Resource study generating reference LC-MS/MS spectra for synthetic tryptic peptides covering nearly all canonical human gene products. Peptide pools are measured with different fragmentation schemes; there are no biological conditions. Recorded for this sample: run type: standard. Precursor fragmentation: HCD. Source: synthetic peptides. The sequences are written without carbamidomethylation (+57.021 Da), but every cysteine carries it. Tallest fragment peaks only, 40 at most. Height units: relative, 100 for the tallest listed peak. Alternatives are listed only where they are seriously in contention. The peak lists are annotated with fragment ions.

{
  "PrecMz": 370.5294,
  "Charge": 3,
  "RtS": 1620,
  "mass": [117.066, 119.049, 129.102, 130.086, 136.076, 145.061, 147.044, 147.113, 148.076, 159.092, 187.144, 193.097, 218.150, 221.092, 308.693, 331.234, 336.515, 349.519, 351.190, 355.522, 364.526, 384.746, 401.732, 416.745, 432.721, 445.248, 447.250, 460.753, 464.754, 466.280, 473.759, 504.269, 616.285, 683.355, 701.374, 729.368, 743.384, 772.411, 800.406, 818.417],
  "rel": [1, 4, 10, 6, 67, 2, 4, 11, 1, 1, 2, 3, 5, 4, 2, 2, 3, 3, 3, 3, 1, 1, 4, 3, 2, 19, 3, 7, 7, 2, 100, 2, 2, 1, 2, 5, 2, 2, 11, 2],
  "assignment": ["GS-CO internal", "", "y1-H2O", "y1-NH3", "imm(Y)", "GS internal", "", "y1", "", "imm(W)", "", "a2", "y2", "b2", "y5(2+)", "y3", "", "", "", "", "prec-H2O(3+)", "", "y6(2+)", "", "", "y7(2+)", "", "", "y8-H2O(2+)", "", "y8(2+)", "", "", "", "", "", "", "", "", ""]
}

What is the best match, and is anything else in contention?
- YGSWRELAK [99%]

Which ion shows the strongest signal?
The signal at m/z 473.759 is annotated y8(2+): the last 8 residues (GSWRELAK), charge 2+.

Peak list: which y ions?
y1, y2, y3, y5, y6, y7 and y8.